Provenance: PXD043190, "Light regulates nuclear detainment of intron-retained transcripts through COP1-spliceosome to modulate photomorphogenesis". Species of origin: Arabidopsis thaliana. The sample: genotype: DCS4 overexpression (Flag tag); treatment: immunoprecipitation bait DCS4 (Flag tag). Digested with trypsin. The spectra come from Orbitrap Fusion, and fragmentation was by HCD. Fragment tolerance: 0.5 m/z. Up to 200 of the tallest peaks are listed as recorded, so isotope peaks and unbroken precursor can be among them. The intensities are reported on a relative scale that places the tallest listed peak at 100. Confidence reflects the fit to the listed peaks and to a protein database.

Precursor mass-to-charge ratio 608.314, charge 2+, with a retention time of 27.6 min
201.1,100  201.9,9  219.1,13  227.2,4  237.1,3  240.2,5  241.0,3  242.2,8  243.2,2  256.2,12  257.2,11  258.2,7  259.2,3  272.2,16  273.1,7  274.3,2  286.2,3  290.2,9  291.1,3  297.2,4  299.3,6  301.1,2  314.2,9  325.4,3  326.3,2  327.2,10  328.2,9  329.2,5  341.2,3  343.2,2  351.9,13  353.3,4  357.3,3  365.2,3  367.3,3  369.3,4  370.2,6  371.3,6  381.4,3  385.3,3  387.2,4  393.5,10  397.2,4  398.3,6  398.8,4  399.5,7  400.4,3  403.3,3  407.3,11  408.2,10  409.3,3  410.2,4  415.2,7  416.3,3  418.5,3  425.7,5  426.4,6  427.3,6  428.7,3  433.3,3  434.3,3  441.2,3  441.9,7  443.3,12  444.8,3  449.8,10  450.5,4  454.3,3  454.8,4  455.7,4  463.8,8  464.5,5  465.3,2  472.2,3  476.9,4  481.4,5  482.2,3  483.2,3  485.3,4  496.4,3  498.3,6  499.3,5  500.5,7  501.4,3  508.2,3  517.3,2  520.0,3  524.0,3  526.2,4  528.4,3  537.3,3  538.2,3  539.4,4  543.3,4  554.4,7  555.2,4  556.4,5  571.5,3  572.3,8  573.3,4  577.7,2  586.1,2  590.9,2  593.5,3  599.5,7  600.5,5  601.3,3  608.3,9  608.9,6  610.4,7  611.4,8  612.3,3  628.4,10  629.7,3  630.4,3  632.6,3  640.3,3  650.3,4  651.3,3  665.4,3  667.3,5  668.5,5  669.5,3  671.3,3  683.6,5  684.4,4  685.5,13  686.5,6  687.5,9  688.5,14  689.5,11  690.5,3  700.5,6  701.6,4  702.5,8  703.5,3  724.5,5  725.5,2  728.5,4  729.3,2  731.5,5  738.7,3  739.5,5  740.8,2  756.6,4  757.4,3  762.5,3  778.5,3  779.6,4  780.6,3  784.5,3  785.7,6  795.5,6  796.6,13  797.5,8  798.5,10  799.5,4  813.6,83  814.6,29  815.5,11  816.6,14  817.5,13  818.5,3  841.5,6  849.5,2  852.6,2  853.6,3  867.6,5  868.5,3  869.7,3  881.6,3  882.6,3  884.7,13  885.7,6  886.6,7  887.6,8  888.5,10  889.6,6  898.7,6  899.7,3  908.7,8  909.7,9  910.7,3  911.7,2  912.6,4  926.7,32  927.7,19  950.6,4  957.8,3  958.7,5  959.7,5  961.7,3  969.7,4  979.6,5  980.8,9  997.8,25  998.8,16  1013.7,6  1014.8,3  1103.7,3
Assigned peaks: 219.1 y2+ +EA, 290.2 y3+ +A, 403.3 y4+ +I, 242.2 b2+ +IK, 371.3 b3+ +E, 500.5 b4+ +E, 628.4 b5+ +Q, 685.5 b6+ +G, 813.6 b7+ +Q, 926.7 b8+ +I, 997.8 b9+ +A, 201.1 y2-H2O+, 611.4 b5-NH3+, 796.6 b7-NH3+, 908.7 b8-H2O+, 909.7 b8-NH3+, 980.8 b9-NH3+, 501.4 b4+ 13C, 612.3 b5-NH3+ 13C, 686.5 b6+ 13C, 797.5 b7-NH3+ 13C, 814.6 b7+ 13C, 910.7 b8-NH3+ 13C, 927.7 b8+ 13C, 998.8 b9+ 13C
Top hit: IKEEQGQIAEA
Estimated confidence: firm
Competing matches: n/a
Modifications: none; Chemical formula: C51H86N14O20; Theoretical neutral mass: 1214.6143 Da; Intensity explained: 34%; Bonds covered: 8 of 10; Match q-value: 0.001; Termini: one end was not made by the enzyme